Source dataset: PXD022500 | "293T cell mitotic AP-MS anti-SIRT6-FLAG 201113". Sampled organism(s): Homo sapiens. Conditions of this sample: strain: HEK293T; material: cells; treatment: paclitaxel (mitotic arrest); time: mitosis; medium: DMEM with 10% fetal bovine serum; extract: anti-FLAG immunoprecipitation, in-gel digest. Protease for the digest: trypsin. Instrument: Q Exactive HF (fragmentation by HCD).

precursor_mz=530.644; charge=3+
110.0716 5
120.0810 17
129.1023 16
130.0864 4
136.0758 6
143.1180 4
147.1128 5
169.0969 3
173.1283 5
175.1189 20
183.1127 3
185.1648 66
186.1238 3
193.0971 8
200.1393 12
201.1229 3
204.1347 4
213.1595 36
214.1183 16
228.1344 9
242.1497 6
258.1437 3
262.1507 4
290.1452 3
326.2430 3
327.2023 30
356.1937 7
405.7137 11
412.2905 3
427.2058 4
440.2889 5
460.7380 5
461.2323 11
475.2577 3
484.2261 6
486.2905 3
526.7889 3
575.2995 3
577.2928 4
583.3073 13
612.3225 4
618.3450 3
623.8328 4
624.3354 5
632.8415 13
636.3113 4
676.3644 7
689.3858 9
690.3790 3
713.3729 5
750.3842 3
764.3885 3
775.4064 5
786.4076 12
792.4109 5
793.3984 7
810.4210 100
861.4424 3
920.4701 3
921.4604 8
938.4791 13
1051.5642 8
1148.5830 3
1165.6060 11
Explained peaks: 175.1189 y1 +R | 290.1452 y2 +D | 484.2261 y3 +H[+57.0215] | 612.3225 y4 +K | 713.3729 y5 +T | 810.4210 y6 +P | 405.7137 y6++ | 938.4791 y7 +Q | 1051.5642 y8 +L | 1165.6060 y9 +N | 583.3073 y9++ | 632.8415 y10++ +V | 689.3858 y11++ +I | 213.1595 b2 +LV | 326.2430 b3 +I | 792.4109 y6-H2O | 793.3984 y6-NH3 | 920.4701 y7-H2O | 921.4604 y7-NH3 | 460.7380 y7-H2O++ | 461.2323 y7-NH3++ | 1148.5830 y9-NH3 | 623.8328 y10-H2O++ | 185.1648 a2 | 186.1238 internal-VN-CO | 200.1393 internal-NL-CO | 214.1183 internal-VN | 228.1344 internal-NL | 242.1497 internal-LQ | 327.2023 internal-IVN | 356.1937 internal-NLQ | 440.2889 internal-IVNL | 636.3113 internal-PTKH[+57.0215]D | 110.0716 imm H | 624.3354 y10-H2O++ 13C
Match: LVIVNLQPTKH[+57.0215]DR
Match confidence: tentative, 55%
Could also be: LVIVNLQPTK[+57.0215]HDR (doubtful, 15%); anything else (doubtful, 30%)
Same sequence; the site is what is uncertain.
Precursor neutral mass: 1588.910 Da